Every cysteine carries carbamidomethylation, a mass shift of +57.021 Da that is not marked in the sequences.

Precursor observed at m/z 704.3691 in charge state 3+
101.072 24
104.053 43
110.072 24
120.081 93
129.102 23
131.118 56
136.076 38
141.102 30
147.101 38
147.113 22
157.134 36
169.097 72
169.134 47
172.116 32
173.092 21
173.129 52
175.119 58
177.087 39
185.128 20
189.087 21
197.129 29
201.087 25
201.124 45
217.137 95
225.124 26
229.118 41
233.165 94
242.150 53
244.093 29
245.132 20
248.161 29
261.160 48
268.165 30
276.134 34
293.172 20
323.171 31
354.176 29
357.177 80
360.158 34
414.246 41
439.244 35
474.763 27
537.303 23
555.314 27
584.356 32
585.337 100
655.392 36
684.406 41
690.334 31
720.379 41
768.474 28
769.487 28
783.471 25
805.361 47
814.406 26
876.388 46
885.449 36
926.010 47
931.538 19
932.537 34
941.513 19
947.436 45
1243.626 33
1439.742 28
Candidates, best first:
#1 IQDLMAPVGSTLATVNHDTK (confidence 90%)
Elemental formula: C90H151N25O31S
Precursor error: +6.0 ppm
Backbone bonds with an ion: 8 of 19
Neutral mass: 2110.085 Da
Residues whose order the peaks leave open: I1-Q2, L4-A6, P7-V8, G9-L12, T14-D18
Peak assignments: 357.177 is b3 | 242.150 is b2 | 104.053 is imm M | 720.379 is y14++ | 885.449 is y8 | 1243.626 is y12 | 248.161 is y2 | 1439.742 is y14 | 225.124 is b2-NH3 | 814.406 is y7 | 101.072 is imm Q | 110.072 is imm H | 129.102 is y1-H2O | 147.113 is y1 | 173.092 is y3-H2O++

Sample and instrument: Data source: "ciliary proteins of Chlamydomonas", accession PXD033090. The sample originates from Chlamydomonas reinhardtii. Sample details: strain: 21gr (CC-1690, mt+); genotype: wild type; material: cilia. The protease here was trypsin. How were the spectra acquired? On Q Exactive HF, using HCD.